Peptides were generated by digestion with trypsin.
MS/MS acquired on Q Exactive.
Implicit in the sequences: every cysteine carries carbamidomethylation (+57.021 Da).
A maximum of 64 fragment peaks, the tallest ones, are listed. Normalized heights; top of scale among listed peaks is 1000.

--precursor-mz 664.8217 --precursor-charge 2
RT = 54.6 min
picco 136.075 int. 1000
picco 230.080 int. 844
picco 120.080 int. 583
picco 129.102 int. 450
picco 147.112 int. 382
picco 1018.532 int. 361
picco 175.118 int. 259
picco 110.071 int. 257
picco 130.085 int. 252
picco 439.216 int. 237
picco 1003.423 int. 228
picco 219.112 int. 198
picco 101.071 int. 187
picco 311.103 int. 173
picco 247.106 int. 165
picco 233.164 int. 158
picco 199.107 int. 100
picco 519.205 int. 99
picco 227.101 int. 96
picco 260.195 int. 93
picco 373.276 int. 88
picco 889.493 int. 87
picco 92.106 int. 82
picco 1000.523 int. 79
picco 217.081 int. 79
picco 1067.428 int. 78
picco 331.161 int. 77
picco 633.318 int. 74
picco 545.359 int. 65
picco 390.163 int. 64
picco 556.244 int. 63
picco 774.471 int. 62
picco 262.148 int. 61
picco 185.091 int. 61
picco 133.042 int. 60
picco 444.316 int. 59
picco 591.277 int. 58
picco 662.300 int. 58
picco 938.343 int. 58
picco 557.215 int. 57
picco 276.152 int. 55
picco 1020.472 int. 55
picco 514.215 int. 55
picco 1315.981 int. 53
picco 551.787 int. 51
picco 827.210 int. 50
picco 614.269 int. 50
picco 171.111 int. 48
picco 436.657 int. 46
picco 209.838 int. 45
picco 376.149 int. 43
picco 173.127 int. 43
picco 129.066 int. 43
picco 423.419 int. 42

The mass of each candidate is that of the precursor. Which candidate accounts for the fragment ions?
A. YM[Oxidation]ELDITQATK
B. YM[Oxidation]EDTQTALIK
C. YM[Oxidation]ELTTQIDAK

Answer: B

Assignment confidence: 99%
Peak labels: 136.08 immonium Y, 129.10 y1-18, 147.11 y1, 1018.53 y9, 130.09 y1-17, 101.07 immonium Q, 311.10 b2, 247.11 b2-64, 260.20 y2, 373.28 y3, 889.49 y8, 1000.52 y9-18, 331.16 internal TQT, 545.36 y5, 774.47 y7, 444.32 y4, 938.34 b8-18, 376.15 b3-64